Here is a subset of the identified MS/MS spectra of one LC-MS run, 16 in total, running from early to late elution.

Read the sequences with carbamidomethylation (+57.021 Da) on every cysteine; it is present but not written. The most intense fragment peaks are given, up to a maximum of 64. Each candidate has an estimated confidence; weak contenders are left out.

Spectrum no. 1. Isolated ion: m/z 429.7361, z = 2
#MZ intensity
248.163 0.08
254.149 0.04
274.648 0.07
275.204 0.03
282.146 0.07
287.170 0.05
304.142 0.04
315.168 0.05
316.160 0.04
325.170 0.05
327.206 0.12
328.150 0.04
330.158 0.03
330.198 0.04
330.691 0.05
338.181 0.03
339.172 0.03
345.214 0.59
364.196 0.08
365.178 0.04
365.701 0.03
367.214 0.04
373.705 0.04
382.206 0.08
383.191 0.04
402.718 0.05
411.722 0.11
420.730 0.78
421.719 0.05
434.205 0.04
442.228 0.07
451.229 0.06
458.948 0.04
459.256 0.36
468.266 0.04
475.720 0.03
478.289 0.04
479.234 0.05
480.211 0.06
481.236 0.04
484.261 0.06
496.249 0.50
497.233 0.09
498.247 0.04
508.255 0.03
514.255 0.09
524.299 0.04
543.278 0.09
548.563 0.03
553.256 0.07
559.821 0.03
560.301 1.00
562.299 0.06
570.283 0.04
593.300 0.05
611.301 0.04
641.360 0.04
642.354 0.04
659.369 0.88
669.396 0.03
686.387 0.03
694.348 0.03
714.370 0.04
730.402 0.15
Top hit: QAVTNPTK
Confidence: 0.99
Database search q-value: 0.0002 | Observed mass: 857.458 Da
Peak assignments: {"y2": 248.163, "b3-NH3": 282.146, "y3-H2O": 327.206, "y3": 345.214, "y7++": 365.701, "b4-H2O": 382.206, "b4-NH3": 383.191, "prec-H2O++": 420.730, "y4-NH3": 442.228, "y4": 459.256, "b5-H2O": 496.249, "b5-NH3": 497.233, "b5": 514.255, "y5-NH3": 543.278, "y5": 560.301, "b6-H2O": 593.300, "b6": 611.301, "y6-H2O": 641.360, "y6-NH3": 642.354, "y6": 659.369, "b7-H2O": 694.348, "y7": 730.402}

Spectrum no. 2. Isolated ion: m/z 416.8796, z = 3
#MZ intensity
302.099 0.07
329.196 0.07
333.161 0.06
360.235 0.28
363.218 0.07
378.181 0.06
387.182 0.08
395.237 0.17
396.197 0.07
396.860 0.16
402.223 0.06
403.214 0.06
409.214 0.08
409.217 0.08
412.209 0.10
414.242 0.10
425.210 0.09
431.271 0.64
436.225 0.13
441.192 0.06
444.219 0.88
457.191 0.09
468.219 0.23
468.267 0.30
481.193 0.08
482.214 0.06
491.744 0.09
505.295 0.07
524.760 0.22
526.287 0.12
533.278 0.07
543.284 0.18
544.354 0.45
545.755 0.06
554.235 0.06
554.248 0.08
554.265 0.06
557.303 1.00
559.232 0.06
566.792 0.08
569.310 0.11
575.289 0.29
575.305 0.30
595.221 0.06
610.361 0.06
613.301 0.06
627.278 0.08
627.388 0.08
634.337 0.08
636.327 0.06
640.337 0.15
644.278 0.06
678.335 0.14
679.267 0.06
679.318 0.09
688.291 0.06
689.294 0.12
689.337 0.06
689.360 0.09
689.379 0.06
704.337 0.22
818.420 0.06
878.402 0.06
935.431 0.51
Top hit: VTLGDEEKETK
Confidence: 0.99
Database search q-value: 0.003 | Observed mass: 1247.617 Da
Peak assignments: {"y8++": 468.219, "y4": 505.295, "y9++": 524.760, "y10++": 575.289, "y5": 634.337, "y7": 878.402, "y8": 935.431}
Likely also present: RATDLM(ox)LAGKR (3+, m/z 416.57): y3 360.235, y4 431.271, b4 444.219, y5 544.354, b5 557.303, b6 704.337

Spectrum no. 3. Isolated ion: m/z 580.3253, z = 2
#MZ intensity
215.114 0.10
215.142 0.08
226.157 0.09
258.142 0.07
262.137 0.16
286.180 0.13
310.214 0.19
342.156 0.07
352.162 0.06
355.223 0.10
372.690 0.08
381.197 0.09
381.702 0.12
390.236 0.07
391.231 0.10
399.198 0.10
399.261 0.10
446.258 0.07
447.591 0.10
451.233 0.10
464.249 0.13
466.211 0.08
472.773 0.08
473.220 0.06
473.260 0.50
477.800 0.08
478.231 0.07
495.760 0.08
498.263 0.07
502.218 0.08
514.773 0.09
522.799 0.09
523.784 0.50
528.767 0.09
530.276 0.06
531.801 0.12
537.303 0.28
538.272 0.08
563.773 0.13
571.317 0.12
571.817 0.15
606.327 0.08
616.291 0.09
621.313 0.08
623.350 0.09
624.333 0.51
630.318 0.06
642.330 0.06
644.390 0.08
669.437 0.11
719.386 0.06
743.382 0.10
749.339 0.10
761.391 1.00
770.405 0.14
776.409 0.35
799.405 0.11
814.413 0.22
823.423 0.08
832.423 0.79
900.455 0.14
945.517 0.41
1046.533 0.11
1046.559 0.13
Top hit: LTLAHSFKDK
Confidence: 0.99
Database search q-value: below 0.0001 | Observed mass: 1158.636 Da
Peak assignments: {"b2": 215.142, "y2": 262.137, "b3-H2O": 310.214, "y6-NH3++": 372.690, "y6++": 381.197, "y3": 390.236, "b4": 399.261, "y8-H2O++": 464.249, "y8++": 473.260, "SFKD internal": 478.231, "b9-H2O++": 498.263, "y9-H2O++": 514.773, "y9++": 523.784, "y4": 537.303, "prec-H2O++": 571.317, "prec-NH3++": 571.817, "y5-H2O": 606.327, "b6": 623.350, "y5": 624.333, "y6-H2O": 743.382, "y6": 761.391, "b7": 770.405, "y7-H2O": 814.413, "y7": 832.423, "y8": 945.517, "y9": 1046.559}

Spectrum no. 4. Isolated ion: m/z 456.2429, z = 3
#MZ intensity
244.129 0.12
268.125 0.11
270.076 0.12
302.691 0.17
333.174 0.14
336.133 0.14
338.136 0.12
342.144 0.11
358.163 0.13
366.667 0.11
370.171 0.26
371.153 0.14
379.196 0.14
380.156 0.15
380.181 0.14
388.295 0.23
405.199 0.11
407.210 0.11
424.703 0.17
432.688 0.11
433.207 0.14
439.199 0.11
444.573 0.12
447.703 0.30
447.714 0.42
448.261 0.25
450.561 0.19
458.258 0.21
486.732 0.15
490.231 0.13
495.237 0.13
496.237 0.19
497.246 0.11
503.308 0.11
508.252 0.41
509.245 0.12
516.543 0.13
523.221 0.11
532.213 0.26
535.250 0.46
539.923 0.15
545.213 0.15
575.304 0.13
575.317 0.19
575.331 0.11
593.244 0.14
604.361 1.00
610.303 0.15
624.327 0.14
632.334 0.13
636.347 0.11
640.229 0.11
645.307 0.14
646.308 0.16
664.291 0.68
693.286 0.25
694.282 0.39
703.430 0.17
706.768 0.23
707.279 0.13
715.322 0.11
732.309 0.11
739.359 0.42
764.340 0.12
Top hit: KDSGFEVTDKIK
Confidence: 0.90
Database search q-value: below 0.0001 | Observed mass: 1365.707 Da
Peak assignments: {"b2": 244.129, "b5++": 268.125, "y5++": 302.691, "b4-H2O": 370.171, "b4-NH3": 371.153, "y3": 388.295, "GFEV internal": 433.207, "prec-NH3+++": 450.561, "TDKI internal": 458.258, "b9++": 490.231, "b5": 535.250, "y5": 604.361, "b6": 664.291, "y6": 703.430}

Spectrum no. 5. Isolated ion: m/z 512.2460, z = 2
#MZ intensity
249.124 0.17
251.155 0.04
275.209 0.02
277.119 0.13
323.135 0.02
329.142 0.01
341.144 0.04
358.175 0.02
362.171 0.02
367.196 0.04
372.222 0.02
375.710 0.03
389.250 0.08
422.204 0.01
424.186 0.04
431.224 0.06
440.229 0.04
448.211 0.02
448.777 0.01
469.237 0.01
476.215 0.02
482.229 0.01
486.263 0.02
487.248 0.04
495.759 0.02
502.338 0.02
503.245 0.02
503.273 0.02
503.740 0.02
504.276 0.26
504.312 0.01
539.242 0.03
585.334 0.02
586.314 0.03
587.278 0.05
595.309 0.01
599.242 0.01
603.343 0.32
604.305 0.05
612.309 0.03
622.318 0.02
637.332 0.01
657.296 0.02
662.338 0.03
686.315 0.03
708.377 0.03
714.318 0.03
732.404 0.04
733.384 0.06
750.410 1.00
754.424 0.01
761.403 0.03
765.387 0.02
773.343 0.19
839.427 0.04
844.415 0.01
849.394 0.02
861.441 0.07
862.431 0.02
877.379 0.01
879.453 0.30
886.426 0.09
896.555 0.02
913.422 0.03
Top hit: HVTFGDGYK
Confidence: 0.90
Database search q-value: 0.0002 | Observed mass: 1022.477 Da
Peak assignments: {"y3": 367.196, "prec-H2O++": 503.245, "y5": 539.242, "b6": 657.296, "y6": 686.315, "b7": 714.318, "b8": 877.379, "y8": 886.426}

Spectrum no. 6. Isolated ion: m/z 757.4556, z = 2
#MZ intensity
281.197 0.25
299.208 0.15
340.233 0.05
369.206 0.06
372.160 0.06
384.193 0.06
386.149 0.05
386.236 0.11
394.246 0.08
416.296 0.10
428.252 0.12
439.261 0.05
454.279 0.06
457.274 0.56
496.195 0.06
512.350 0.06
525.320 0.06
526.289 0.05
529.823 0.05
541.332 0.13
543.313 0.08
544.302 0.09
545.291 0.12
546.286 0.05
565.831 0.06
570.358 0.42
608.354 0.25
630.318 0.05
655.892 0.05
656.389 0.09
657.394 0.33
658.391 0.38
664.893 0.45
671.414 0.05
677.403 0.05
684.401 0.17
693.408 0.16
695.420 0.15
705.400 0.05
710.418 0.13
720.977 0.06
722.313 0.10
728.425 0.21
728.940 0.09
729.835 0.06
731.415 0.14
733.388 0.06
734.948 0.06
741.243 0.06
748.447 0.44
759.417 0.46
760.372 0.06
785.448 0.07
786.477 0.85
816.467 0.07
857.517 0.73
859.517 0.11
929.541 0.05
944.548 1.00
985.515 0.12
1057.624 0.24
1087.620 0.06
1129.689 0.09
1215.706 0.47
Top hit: GKLSALSAGAEIIRK
Confidence: 0.99
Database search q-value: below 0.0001 | Observed mass: 1512.897 Da
Peak assignments: {"b3-H2O": 281.197, "b3": 299.208, "b4-NH3": 369.206, "b4": 386.236, "y3": 416.296, "b5-H2O": 439.261, "b5": 457.274, "y4-NH3": 512.350, "b6": 570.358, "y12++": 608.354, "y13-H2O++": 655.892, "y13-NH3++": 656.389, "b7": 657.394, "y13++": 664.893, "b14++": 684.401, "b8-H2O": 710.418, "b8": 728.425, "y14++": 728.940, "prec-H2O++": 748.447, "b9": 785.448, "y7": 786.477, "y8": 857.517, "y9": 944.548, "b11": 985.515, "y10": 1057.624, "y12": 1215.706}

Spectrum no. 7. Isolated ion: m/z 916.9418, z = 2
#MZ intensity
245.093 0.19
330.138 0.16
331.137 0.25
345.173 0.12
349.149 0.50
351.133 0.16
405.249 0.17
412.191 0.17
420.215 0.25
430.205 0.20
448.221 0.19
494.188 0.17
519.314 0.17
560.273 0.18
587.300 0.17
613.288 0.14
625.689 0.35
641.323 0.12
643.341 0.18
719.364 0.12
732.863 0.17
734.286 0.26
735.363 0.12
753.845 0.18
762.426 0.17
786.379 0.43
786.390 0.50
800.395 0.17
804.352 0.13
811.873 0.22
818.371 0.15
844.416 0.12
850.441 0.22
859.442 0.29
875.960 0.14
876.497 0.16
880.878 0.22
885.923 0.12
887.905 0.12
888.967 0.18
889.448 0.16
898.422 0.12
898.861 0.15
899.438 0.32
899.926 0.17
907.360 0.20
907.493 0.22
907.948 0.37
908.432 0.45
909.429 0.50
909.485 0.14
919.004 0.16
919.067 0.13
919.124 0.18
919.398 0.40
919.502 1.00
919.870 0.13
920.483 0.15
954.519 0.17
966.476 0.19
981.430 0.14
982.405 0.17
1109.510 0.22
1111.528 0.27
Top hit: FNSVIYKEENVYGDR
Confidence: 0.90
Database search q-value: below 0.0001 | Observed mass: 1831.869 Da
Peak assignments: {"b2-NH3": 245.093, "y3-NH3": 330.138, "b3-H2O": 331.137, "b3": 349.149, "IYK internal": 405.249, "b4-H2O": 430.205, "b4": 448.221, "b12-NH3++": 735.363, "y13++": 786.390, "prec-H2O++": 907.948, "prec-NH3++": 908.432, "y8": 981.430, "y9": 1109.510}

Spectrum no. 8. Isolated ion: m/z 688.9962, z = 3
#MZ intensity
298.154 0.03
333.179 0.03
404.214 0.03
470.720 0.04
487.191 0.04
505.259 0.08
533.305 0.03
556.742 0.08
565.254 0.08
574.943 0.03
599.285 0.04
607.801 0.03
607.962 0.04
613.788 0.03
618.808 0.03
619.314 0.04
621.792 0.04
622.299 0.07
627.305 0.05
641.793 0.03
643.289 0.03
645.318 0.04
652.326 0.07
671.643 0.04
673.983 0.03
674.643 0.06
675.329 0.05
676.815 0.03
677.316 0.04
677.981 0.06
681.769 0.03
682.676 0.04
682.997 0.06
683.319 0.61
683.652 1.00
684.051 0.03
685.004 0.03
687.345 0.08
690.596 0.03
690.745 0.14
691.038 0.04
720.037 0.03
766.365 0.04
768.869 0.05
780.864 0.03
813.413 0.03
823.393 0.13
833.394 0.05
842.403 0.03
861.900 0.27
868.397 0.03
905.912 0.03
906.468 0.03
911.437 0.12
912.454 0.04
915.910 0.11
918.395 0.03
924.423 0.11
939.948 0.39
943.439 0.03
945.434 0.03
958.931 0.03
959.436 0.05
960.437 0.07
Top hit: WGVGEYHKGDIGNFTADAK
Confidence: 0.99
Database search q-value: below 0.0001 | Protein match: Superoxide dismutase [Cu-Zn] (sodC, A0AAC9GJ23) | Residues: 101-119 | Observed mass: 2063.967 Da
Peak assignments: {"y3": 333.179, "y4": 404.214, "b8-NH3++": 470.720, "GEYH internal": 487.191, "y5": 505.259, "b10-NH3++": 556.742, "b10++": 565.254, "y17+++": 607.962, "y12++": 618.808, "y12++ 13C": 619.314, "b11++": 621.792, "b11++ 13C": 622.299, "b12-NH3++": 641.793, "y6": 652.326, "prec-H2O+++": 682.997, "prec-NH3+++": 683.319, "prec-NH3+++ 13C": 683.652, "y13++": 687.345, "y7": 766.365, "y14++": 768.869, "b14++": 780.864, "y8": 823.393, "y15++": 833.394, "y16++": 861.900, "y17++": 911.437, "b17-NH3++": 915.910, "b17++": 924.423, "y18++": 939.948}

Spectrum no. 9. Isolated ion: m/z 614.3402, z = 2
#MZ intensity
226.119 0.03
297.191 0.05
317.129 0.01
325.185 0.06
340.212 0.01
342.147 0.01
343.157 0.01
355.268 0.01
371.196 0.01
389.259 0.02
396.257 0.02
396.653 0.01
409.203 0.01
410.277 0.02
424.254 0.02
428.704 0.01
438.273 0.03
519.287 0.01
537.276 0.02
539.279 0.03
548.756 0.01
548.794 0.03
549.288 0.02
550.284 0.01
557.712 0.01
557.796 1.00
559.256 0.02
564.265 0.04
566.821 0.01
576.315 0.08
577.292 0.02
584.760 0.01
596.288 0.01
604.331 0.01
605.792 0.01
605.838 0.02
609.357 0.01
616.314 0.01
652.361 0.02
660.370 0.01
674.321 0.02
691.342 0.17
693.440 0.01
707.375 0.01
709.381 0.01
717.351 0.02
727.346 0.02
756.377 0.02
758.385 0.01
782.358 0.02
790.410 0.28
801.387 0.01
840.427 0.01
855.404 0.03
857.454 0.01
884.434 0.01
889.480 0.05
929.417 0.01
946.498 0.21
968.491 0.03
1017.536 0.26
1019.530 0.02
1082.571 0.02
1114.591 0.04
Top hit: IPAGVVDGMQLK
Confidence: 0.99
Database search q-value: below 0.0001 | Observed mass: 1226.666 Da
Peak assignments: {"PAG internal": 226.119, "GMQ internal": 317.129, "PAGV internal": 325.185, "a5": 410.277, "PAGVV internal": 424.254, "b5": 438.273, "y4": 519.287, "PAGVVD internal": 539.279, "y11-H2O++": 548.794, "y11-NH3++": 549.288, "y11++": 557.796, "y5": 576.315, "b7": 652.361, "y6-NH3": 674.321, "y6": 691.342, "b8": 709.381, "y7": 790.410, "b9": 840.427, "y8": 889.480, "y9": 946.498, "b10": 968.491, "y10": 1017.536, "y11": 1114.591}

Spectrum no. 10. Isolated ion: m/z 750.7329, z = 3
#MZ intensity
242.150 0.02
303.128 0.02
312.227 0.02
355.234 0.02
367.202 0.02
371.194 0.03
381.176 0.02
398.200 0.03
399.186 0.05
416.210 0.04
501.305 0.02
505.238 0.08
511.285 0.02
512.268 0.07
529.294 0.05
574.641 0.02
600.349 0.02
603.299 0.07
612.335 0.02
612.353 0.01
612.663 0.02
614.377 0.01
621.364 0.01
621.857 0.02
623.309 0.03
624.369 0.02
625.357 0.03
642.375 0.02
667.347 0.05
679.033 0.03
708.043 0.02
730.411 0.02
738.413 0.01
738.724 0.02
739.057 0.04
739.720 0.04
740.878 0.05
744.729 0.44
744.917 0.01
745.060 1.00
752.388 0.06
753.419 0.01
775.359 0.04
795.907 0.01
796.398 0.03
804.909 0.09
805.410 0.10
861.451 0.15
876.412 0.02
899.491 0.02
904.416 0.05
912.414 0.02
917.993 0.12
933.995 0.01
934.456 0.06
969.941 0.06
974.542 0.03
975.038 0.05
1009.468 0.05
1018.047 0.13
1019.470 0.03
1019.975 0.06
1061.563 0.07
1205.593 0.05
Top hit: QSSIIIQFKPVPHSSFSYGK
Confidence: 0.99
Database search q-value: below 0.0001 | Protein match: Glucose-6-phosphate 1-dehydrogenase (zwf, A0AAC9D3U8) | Residues: 354-373 | Observed mass: 2249.177 Da
Peak assignments: {"IQ internal": 242.150, "b3": 303.128, "IIQ internal": 355.234, "b4-H2O": 398.200, "b4-NH3": 399.186, "b4": 416.210, "y9++": 505.238, "b5-H2O": 511.285, "b5-NH3": 512.268, "b5": 529.294, "y11++": 603.299, "b11-H2O++": 612.353, "b11++": 621.364, "b6-H2O": 624.369, "b6-NH3": 625.357, "b6": 642.375, "y12++": 667.347, "y18+++": 679.033, "y19+++": 708.043, "b13++": 738.413, "y13++": 740.878, "prec-H2O+++": 744.729, "prec-NH3+++": 745.060, "b7-NH3": 753.419, "y7": 775.359, "y14-H2O++": 795.907, "y14-NH3++": 796.398, "y14++": 804.909, "y14++ 13C": 805.410, "y15++": 861.451, "b8-H2O": 899.491, "y8": 912.414, "y16++": 917.993, "b17-NH3++": 933.995, "y17++": 974.542, "y17++ 13C": 975.038, "y9": 1009.468, "y18++": 1018.047, "y19++": 1061.563, "y11": 1205.593}

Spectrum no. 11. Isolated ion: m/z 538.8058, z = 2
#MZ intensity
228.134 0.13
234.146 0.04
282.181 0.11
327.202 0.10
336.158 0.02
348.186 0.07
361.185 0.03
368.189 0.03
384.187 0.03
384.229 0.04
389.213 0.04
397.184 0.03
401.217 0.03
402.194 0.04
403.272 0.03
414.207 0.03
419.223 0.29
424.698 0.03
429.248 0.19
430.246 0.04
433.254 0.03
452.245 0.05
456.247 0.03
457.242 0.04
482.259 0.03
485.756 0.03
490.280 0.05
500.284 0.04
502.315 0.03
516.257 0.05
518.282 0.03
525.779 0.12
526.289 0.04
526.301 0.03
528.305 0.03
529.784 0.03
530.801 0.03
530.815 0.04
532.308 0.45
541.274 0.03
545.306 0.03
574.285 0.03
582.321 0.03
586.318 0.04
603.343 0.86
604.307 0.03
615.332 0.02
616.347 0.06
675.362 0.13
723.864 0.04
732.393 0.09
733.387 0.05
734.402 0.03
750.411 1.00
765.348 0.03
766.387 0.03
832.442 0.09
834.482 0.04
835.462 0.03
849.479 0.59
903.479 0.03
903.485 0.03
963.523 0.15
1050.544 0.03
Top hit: LNVFAIANSK
Confidence: 0.99
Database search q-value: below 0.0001 | Observed mass: 1075.597 Da
Peak assignments: {"b2": 228.134, "y2": 234.146, "b3": 327.202, "y3": 348.186, "NVF internal": 361.185, "y4-H2O": 401.217, "y4-NH3": 402.194, "y4": 419.223, "b4-NH3": 457.242, "y5": 532.308, "b5": 545.306, "y6-NH3": 586.318, "y6": 603.343, "y7-NH3": 733.387, "y7": 750.411, "y8": 849.479, "y9": 963.523}

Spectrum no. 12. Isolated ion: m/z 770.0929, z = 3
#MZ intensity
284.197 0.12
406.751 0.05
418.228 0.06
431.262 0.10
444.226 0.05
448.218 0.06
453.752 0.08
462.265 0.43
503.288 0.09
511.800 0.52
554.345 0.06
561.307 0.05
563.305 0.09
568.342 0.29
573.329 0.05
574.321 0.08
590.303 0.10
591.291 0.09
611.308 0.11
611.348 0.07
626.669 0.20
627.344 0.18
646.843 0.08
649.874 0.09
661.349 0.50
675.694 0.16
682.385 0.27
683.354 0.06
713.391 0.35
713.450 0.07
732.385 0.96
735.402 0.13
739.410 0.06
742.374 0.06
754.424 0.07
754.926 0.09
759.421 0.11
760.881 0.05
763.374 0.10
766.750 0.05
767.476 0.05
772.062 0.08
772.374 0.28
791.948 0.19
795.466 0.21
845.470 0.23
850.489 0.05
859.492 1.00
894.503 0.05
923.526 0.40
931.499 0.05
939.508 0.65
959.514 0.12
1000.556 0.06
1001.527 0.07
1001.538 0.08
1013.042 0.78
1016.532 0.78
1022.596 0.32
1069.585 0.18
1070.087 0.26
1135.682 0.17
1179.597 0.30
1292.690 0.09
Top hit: GIIFCPISEAIKEHPELVKK
Confidence: 0.90
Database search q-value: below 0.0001 | Protein match: Cysteine desulfurase activator complex subunit SufB (sufB, A0A1G5BKD4) | Residues: 150-169 | Observed mass: 2307.257 Da
Peak assignments: {"b3": 284.197, "b4": 431.262, "b5": 591.291, "y17+++": 675.694, "y18+++": 713.391, "y6": 713.450, "y13++": 754.424, "y13++ 13C": 754.926, "y15-H2O++": 850.489, "y15++": 859.492, "y16++": 939.508, "y17++": 1013.042, "y18++": 1069.585, "y18++ 13C": 1070.087}

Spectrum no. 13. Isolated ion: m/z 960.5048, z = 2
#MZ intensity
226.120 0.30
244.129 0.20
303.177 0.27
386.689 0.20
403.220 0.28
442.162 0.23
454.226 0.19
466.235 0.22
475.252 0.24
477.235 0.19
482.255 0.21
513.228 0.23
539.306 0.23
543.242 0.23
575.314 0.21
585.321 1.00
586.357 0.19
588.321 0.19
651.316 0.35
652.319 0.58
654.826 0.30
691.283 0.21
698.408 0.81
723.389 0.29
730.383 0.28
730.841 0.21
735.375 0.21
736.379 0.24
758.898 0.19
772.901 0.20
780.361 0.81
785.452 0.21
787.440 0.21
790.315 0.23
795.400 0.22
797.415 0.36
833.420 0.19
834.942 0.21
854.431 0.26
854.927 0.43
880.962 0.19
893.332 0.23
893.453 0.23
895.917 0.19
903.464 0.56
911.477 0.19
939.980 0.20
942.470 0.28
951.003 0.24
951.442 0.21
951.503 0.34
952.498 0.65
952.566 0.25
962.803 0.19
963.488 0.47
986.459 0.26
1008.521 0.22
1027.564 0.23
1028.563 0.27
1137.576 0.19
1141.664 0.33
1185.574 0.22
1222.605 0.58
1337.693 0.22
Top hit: IIDKEISDLIEGQYQR
Confidence: 0.90
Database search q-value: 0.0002 | Observed mass: 1918.995 Da
Peak assignments: {"y2": 303.177, "y3": 466.235, "y5": 651.316, "y6": 780.361, "y7": 893.453, "prec-H2O++": 951.503, "b9": 1027.564, "b9 13C": 1028.563}

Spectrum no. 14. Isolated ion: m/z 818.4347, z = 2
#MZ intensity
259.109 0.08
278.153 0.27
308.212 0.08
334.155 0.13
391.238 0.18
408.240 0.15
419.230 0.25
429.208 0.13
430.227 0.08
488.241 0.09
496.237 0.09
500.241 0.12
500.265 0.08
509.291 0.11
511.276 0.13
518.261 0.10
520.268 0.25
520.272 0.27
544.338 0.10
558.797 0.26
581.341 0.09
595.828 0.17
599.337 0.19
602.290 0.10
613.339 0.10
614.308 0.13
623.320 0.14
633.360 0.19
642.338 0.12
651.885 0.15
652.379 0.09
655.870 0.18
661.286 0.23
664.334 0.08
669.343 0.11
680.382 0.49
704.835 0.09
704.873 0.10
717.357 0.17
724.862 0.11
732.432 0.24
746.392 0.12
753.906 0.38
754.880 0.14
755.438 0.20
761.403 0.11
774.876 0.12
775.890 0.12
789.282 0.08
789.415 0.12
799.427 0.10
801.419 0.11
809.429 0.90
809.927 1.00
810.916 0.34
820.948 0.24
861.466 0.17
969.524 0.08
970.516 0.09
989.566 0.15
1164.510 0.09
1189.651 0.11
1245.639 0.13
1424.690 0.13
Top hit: EFGLAEKEVLEIMK
Confidence: 0.99
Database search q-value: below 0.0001 | Observed mass: 1634.855 Da
Peak assignments: {"b2-H2O": 259.109, "y2": 278.153, "y3": 391.238, "b4-H2O": 429.208, "b5-H2O": 500.241, "b5": 518.261, "y4": 520.272, "b10++": 558.797, "b11-H2O++": 614.308, "b11++": 623.320, "y5": 633.360, "y12++": 680.382, "y6": 732.432, "y13++": 753.906, "prec-H2O++": 809.429, "prec-NH3++": 809.927, "y7": 861.466, "y8": 989.566, "y10": 1189.651, "b11": 1245.639}

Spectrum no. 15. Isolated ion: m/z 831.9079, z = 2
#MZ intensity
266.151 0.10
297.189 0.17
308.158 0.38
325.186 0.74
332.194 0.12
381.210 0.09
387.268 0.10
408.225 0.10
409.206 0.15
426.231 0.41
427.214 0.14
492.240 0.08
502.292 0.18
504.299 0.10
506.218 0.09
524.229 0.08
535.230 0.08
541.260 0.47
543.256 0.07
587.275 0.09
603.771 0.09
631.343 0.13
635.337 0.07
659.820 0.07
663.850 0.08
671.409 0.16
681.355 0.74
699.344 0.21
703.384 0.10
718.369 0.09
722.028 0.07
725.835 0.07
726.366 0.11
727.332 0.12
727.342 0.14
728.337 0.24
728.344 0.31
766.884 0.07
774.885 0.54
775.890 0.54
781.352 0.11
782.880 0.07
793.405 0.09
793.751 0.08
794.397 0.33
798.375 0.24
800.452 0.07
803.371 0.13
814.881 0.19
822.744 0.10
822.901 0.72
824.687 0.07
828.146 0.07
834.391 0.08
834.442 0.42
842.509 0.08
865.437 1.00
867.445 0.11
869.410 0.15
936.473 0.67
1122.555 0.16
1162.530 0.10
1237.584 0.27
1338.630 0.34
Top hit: NPITDWAAYEDVLR
Confidence: 0.99
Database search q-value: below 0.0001 | Observed mass: 1661.801 Da
Peak assignments: {"a3": 297.189, "b3-NH3": 308.158, "b3": 325.186, "y3": 387.268, "b4-H2O": 408.225, "b4-NH3": 409.206, "b4": 426.231, "PITD internal": 427.214, "y4": 502.292, "b5-NH3": 524.229, "b5": 541.260, "y5": 631.343, "a6": 699.344, "y12++": 726.366, "b6": 727.342, "y13++": 774.885, "b7-NH3": 781.352, "y6": 794.397, "b7": 798.375, "prec-H2O++": 822.901, "y7": 865.437, "b8": 869.410, "y8": 936.473, "y9": 1122.555, "y10": 1237.584, "y11": 1338.630}

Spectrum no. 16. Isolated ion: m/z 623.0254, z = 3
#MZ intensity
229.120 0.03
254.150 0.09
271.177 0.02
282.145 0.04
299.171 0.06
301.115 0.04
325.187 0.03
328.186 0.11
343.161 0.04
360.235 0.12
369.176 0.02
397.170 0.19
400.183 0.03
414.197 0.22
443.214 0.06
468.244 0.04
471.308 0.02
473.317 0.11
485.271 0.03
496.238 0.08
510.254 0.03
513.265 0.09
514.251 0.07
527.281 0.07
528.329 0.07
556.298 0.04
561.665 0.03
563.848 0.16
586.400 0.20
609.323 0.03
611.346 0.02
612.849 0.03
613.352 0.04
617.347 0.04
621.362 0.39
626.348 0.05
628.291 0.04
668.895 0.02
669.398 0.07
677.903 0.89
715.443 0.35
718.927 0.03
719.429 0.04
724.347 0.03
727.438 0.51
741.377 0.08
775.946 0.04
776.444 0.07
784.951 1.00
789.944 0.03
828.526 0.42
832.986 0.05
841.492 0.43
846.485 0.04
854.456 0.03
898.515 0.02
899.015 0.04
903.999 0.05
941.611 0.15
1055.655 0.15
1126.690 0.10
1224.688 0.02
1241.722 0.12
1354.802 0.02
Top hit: ANIDVLDANLLELLGKR
Confidence: 0.99
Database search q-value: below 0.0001 | Observed mass: 1866.054 Da
Peak assignments: {"a3": 271.177, "b3-NH3": 282.145, "b3": 299.171, "DAN internal": 301.115, "IDV internal": 328.186, "NID internal": 343.161, "y3": 360.235, "b4-NH3": 397.170, "b4": 414.197, "DVLD internal": 443.214, "y8++": 471.308, "y4": 473.317, "a5": 485.271, "b5-NH3": 496.238, "b5": 513.265, "y9++": 528.329, "y10++": 563.848, "y5": 586.400, "b6-NH3": 609.323, "y11-NH3++": 612.849, "y11-NH3++ 13C": 613.352, "prec-NH3+++": 617.347, "y11++": 621.362, "b6": 626.348, "y12-H2O++": 668.895, "y12++": 677.903, "y6": 715.443, "y13-NH3++": 718.927, "y13-NH3++ 13C": 719.429, "b7-NH3": 724.347, "y13++": 727.438, "b7": 741.377, "y14-H2O++": 775.946, "y14-NH3++": 776.444, "y14++": 784.951, "y7": 828.526, "y15-NH3++": 832.986, "y15++": 841.492, "y16++": 898.515, "y16++ 13C": 899.015, "y8": 941.611, "y9": 1055.655, "y10": 1126.690, "y11-NH3": 1224.688, "y11": 1241.722, "y12": 1354.802}

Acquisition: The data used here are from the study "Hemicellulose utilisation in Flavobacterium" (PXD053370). The material is from Flavobacterium sp. F52. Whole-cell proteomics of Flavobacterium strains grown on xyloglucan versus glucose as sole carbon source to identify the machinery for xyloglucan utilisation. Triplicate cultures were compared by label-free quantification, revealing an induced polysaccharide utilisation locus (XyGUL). Recorded for this sample: material: whole cells; medium: minimal A medium with glucose. The peptides come from proteins digested with trypsin. Instrument: Orbitrap Fusion.